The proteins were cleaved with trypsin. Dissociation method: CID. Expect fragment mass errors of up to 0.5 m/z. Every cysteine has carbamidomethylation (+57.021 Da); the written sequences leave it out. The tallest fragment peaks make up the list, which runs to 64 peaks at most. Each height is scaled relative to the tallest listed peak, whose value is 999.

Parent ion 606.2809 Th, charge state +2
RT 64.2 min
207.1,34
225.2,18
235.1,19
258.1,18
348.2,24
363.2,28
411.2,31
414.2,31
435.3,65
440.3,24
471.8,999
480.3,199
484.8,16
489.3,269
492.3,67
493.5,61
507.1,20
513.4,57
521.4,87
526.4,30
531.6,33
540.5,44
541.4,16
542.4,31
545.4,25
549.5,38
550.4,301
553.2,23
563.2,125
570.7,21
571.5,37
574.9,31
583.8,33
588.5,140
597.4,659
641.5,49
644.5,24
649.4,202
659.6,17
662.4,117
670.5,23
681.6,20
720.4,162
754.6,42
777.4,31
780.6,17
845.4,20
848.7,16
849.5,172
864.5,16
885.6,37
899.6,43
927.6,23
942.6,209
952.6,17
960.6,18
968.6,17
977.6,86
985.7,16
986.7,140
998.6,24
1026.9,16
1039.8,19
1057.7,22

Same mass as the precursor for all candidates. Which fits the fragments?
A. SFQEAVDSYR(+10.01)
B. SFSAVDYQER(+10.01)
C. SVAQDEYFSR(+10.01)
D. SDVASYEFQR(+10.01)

Selected: A, SFQEAVDSYR(+10.01). Matched b and y ions per candidate: 16 for A, 7 for B, 5 for C and 3 for D.

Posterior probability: 99%
What each peak is: 207.1 -> a2 | 348.2 -> y2 | 363.2 -> b3 | 435.3 -> y3 | 480.3 -> y8-H2O++ | 489.3 -> y8++ | 492.3 -> b4 | 545.4 -> b5-H2O | 550.4 -> y4 | 563.2 -> y9++ or b5 | 597.4 -> parent-H2O++ | 644.5 -> b6-H2O | 649.4 -> y5 | 662.4 -> b6 | 720.4 -> y6 | 777.4 -> b7 | 849.5 -> y7 | 864.5 -> b8 | 977.6 -> y8